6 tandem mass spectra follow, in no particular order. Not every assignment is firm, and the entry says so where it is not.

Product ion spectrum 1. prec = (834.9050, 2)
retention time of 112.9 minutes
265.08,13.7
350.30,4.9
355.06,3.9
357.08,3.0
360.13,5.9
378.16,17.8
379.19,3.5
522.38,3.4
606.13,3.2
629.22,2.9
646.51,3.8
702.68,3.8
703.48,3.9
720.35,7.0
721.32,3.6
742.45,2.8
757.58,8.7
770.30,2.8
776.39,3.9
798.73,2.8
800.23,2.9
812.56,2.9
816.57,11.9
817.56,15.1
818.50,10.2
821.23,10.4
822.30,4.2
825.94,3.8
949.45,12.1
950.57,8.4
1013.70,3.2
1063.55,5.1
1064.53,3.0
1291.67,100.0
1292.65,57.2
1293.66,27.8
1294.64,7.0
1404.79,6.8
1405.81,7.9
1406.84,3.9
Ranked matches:
1. (+27.99)-HVIPMNPNTDDLFK	30%
2. something else	70%
Observed mass: 1667.795 Da
Fragment assignments:
265.08,13.7 = b2
350.30,4.9 = a3
355.06,3.9 = unknown
357.08,3.0 = unknown
360.13,5.9 = b3-H2O
378.16,17.8 = b3
379.19,3.5 = b3 13C
522.38,3.4 = y4
606.13,3.2 = b5
629.22,2.9 = unknown
646.51,3.8 = y11++
702.68,3.8 = unknown
703.48,3.9 = b6-NH3
720.35,7.0 = unknown
721.32,3.6 = unknown
742.45,2.8 = unknown
757.58,8.7 = unknown
770.30,2.8 = unknown
776.39,3.9 = unknown
798.73,2.8 = unknown
800.23,2.9 = unknown
812.56,2.9 = unknown
816.57,11.9 = unknown
817.56,15.1 = b7
818.50,10.2 = b7 13C
821.23,10.4 = unknown
822.30,4.2 = unknown
825.94,3.8 = prec-H2O++
949.45,12.1 = y8
950.57,8.4 = y8 13C
1013.70,3.2 = unknown
1063.55,5.1 = y9
1064.53,3.0 = y9 13C
1291.67,100.0 = y11
1292.65,57.2 = y11 13C
1293.66,27.8 = unknown
1294.64,7.0 = unknown
1404.79,6.8 = y12
1405.81,7.9 = unknown
1406.84,3.9 = unknown

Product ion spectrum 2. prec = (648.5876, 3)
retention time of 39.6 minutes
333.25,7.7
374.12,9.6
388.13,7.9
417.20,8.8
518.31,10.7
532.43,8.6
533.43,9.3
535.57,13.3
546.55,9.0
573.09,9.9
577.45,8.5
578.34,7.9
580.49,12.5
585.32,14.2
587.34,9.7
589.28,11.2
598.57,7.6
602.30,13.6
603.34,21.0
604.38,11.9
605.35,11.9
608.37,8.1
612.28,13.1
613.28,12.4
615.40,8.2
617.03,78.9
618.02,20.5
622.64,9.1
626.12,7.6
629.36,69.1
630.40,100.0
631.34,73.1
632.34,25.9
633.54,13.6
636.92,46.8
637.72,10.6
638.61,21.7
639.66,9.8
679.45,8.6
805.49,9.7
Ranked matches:
1. TC(+71.04)QDINEC(+57.02)ETTNEC(+57.02)R	35%
2. something else	65%
Observed mass: 1942.741 Da
Fragment assignments:
333.25,7.7 = unknown
374.12,9.6 = unknown
388.13,7.9 = unknown
417.20,8.8 = unknown
518.31,10.7 = b8++
532.43,8.6 = unknown
533.43,9.3 = unknown
535.57,13.3 = y8++
546.55,9.0 = unknown
573.09,9.9 = unknown
577.45,8.5 = unknown
578.34,7.9 = unknown
580.49,12.5 = unknown
585.32,14.2 = unknown
587.34,9.7 = unknown
589.28,11.2 = unknown
598.57,7.6 = unknown
602.30,13.6 = unknown
603.34,21.0 = unknown
604.38,11.9 = unknown
605.35,11.9 = unknown
608.37,8.1 = unknown
612.28,13.1 = unknown
613.28,12.4 = unknown
615.40,8.2 = unknown
617.03,78.9 = unknown
618.02,20.5 = unknown
622.64,9.1 = unknown
626.12,7.6 = unknown
629.36,69.1 = unknown
630.40,100.0 = unknown
631.34,73.1 = unknown
632.34,25.9 = unknown
633.54,13.6 = unknown
636.92,46.8 = unknown
637.72,10.6 = unknown
638.61,21.7 = unknown
639.66,9.8 = unknown
679.45,8.6 = y5
805.49,9.7 = b13++

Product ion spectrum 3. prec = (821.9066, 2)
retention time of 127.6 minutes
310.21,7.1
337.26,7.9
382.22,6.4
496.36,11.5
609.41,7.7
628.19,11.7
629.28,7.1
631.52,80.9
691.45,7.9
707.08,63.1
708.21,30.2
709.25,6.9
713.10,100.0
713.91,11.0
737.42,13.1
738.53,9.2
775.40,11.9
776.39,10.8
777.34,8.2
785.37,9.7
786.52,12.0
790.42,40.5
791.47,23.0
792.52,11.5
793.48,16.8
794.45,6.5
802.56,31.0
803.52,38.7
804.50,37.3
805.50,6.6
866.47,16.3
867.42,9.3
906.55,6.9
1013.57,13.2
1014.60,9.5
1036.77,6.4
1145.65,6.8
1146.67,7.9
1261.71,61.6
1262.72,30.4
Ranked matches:
1. AFYPEEIS(+27.99)SMVLTK	15%
2. AFYPEEISS(+27.99)MVLTK	15%
3. AFYPEEISSMVLT(+27.99)K	5%
4. something else	65%
Observed mass: 1641.799 Da
Fragment assignments (best match):
310.21,7.1 = unknown
337.26,7.9 = unknown
382.22,6.4 = b3
496.36,11.5 = unknown
609.41,7.7 = unknown
628.19,11.7 = unknown
629.28,7.1 = unknown
631.52,80.9 = y11++
691.45,7.9 = unknown
707.08,63.1 = unknown
708.21,30.2 = unknown
709.25,6.9 = unknown
713.10,100.0 = y12++
713.91,11.0 = unknown
737.42,13.1 = b6
738.53,9.2 = unknown
775.40,11.9 = y7-H2O
776.39,10.8 = unknown
777.34,8.2 = unknown
785.37,9.7 = unknown
786.52,12.0 = y13++
790.42,40.5 = unknown
791.47,23.0 = unknown
792.52,11.5 = unknown
793.48,16.8 = y7
794.45,6.5 = y7 13C
802.56,31.0 = unknown
803.52,38.7 = unknown
804.50,37.3 = unknown
805.50,6.6 = unknown
866.47,16.3 = unknown
867.42,9.3 = unknown
906.55,6.9 = y8
1013.57,13.2 = unknown
1014.60,9.5 = unknown
1036.77,6.4 = unknown
1145.65,6.8 = unknown
1146.67,7.9 = y10-H2O
1261.71,61.6 = y11
1262.72,30.4 = y11 13C

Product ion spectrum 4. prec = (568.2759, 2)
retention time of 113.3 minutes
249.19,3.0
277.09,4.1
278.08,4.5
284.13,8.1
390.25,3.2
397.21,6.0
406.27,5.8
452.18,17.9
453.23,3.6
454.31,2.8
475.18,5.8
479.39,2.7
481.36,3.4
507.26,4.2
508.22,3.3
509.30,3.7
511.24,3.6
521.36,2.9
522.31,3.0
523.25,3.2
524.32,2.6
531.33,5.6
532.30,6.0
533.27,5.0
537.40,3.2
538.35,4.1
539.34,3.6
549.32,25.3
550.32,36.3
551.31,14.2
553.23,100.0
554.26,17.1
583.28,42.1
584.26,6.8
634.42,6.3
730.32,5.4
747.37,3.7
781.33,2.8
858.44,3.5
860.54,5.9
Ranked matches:
1. SVPADIFQMQ	99%
Chemical formula: C50H78N12O16S; Error: -0.6 ppm; Observed mass: 1134.537 Da
Fragment assignments:
249.19,3.0 = unknown
277.09,4.1 = unknown
278.08,4.5 = y2
284.13,8.1 = b3
390.25,3.2 = unknown
397.21,6.0 = unknown
406.27,5.8 = y3
452.18,17.9 = b5-H2O
453.23,3.6 = b5-H2O 13C
454.31,2.8 = unknown
475.18,5.8 = unknown
479.39,2.7 = unknown
481.36,3.4 = unknown
507.26,4.2 = unknown
508.22,3.3 = unknown
509.30,3.7 = unknown
511.24,3.6 = unknown
521.36,2.9 = unknown
522.31,3.0 = unknown
523.25,3.2 = unknown
524.32,2.6 = unknown
531.33,5.6 = unknown
532.30,6.0 = unknown
533.27,5.0 = unknown
537.40,3.2 = unknown
538.35,4.1 = unknown
539.34,3.6 = unknown
549.32,25.3 = unknown
550.32,36.3 = unknown
551.31,14.2 = unknown
553.23,100.0 = y4
554.26,17.1 = y4 13C
583.28,42.1 = b6
584.26,6.8 = b6 13C
634.42,6.3 = unknown
730.32,5.4 = b7
747.37,3.7 = unknown
781.33,2.8 = y6
858.44,3.5 = b8
860.54,5.9 = unknown

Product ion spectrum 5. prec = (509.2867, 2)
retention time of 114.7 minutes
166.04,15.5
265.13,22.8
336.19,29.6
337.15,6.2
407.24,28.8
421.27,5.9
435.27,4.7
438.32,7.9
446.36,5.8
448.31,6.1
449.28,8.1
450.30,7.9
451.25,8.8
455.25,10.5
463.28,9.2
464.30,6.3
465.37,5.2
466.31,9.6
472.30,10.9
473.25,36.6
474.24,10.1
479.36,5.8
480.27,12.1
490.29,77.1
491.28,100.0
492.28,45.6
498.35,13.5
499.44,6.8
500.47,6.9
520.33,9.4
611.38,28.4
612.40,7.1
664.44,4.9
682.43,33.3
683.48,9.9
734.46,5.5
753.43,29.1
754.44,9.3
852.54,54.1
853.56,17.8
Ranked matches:
1. SPVTLLAAVM(+15.99)	99%
Chemical formula: C45H80N10O14S; Error: +1.2 ppm; Observed mass: 1016.559 Da
Fragment assignments:
166.04,15.5 = y1
265.13,22.8 = y2
336.19,29.6 = y3
337.15,6.2 = unknown
407.24,28.8 = y4
421.27,5.9 = unknown
435.27,4.7 = unknown
438.32,7.9 = unknown
446.36,5.8 = unknown
448.31,6.1 = unknown
449.28,8.1 = unknown
450.30,7.9 = unknown
451.25,8.8 = unknown
455.25,10.5 = unknown
463.28,9.2 = unknown
464.30,6.3 = unknown
465.37,5.2 = unknown
466.31,9.6 = unknown
472.30,10.9 = unknown
473.25,36.6 = unknown
474.24,10.1 = unknown
479.36,5.8 = unknown
480.27,12.1 = b5-H2O
490.29,77.1 = unknown
491.28,100.0 = unknown
492.28,45.6 = unknown
498.35,13.5 = b5
499.44,6.8 = unknown
500.47,6.9 = prec-H2O++
520.33,9.4 = y5
611.38,28.4 = b6
612.40,7.1 = b6 13C
664.44,4.9 = b7-H2O
682.43,33.3 = b7
683.48,9.9 = b7 13C
734.46,5.5 = y7
753.43,29.1 = b8
754.44,9.3 = b8 13C
852.54,54.1 = b9
853.56,17.8 = b9 13C

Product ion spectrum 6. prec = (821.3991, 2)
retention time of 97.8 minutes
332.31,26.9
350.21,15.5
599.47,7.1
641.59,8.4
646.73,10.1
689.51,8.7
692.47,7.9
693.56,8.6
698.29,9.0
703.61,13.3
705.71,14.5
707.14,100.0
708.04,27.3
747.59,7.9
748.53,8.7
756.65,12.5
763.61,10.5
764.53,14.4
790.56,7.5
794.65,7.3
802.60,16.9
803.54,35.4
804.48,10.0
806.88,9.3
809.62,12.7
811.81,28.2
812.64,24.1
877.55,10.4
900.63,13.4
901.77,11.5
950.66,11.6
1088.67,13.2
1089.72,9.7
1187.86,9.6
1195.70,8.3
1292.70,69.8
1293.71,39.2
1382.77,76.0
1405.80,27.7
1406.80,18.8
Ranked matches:
1. HVIPMNPN(+0.98)TDDLFK	50%
2. HVIPMN(+0.98)PNTDDLFK	15%
3. something else	35%
Observed mass: 1640.784 Da
Fragment assignments (best match):
332.31,26.9 = b3-H2O
350.21,15.5 = b3
599.47,7.1 = unknown
641.59,8.4 = unknown
646.73,10.1 = unknown
689.51,8.7 = unknown
692.47,7.9 = b6
693.56,8.6 = unknown
698.29,9.0 = unknown
703.61,13.3 = y12++
705.71,14.5 = unknown
707.14,100.0 = unknown
708.04,27.3 = unknown
747.59,7.9 = unknown
748.53,8.7 = b13++
756.65,12.5 = unknown
763.61,10.5 = unknown
764.53,14.4 = unknown
790.56,7.5 = unknown
794.65,7.3 = unknown
802.60,16.9 = unknown
803.54,35.4 = unknown
804.48,10.0 = unknown
806.88,9.3 = unknown
809.62,12.7 = unknown
811.81,28.2 = unknown
812.64,24.1 = unknown
877.55,10.4 = unknown
900.63,13.4 = unknown
901.77,11.5 = unknown
950.66,11.6 = y8
1088.67,13.2 = unknown
1089.72,9.7 = unknown
1187.86,9.6 = unknown
1195.70,8.3 = y10
1292.70,69.8 = y11
1293.71,39.2 = y11 13C
1382.77,76.0 = unknown
1405.80,27.7 = y12
1406.80,18.8 = y12 13C

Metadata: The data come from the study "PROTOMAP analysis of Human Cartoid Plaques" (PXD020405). This sample is of Homo sapiens origin. The protease used was trypsin. The experiment used CID for fragmentation. Fragment tolerance: 0.5 m/z.